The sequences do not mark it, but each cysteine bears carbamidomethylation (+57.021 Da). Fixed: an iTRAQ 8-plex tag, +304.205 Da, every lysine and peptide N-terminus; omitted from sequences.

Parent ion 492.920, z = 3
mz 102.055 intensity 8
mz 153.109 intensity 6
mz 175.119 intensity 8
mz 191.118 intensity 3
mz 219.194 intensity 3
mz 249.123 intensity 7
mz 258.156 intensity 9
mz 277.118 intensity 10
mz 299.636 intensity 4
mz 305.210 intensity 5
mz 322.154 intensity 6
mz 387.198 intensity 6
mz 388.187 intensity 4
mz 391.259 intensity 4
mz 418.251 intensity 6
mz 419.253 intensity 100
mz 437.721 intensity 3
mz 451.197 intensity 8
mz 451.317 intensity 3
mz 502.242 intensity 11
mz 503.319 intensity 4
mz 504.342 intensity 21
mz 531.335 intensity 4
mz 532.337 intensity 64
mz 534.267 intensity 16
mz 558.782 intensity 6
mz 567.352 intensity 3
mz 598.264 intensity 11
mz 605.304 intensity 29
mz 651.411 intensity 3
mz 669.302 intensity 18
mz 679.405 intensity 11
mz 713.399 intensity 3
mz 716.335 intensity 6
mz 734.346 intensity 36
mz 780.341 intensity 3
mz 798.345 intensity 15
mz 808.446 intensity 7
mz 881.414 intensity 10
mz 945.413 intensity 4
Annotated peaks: {"y1": 175.119, "y2": 322.154, "y3": 451.197, "y4": 598.264, "y4++": 299.636, "y5": 669.302, "y6": 798.345, "y7": 945.413, "b1": 419.253, "b2": 532.337, "b3": 679.405, "b4": 808.446, "y2-CH4SO": 258.156, "y3-CH4SO": 387.198, "y4-CH4SO": 534.267, "y5-CH4SO": 605.304, "y6-CH4SO": 734.346, "y6-H2O": 780.341, "y7-CH4SO": 881.414, "a1": 391.259, "a2": 504.342, "a3": 651.411, "int(FE-CO)": 249.123, "int(FE)": 277.118, "immonium E": 102.055, "cleaved tag": 305.210}
Call: NIFEAFEM[Oxidation]R, probability 99%
Calculated mass: 1475.7386 Da; Protein's organism: Phaeodactylum tricornutum; Stretches of unproven order: none

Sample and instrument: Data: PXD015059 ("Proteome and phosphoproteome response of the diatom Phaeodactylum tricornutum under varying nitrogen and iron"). Sample: Phaeodactylum tricornutum. Experimental condition: material: cells. Protein digestion was performed with trypsin. Which instrument? LTQ Orbitrap Velos.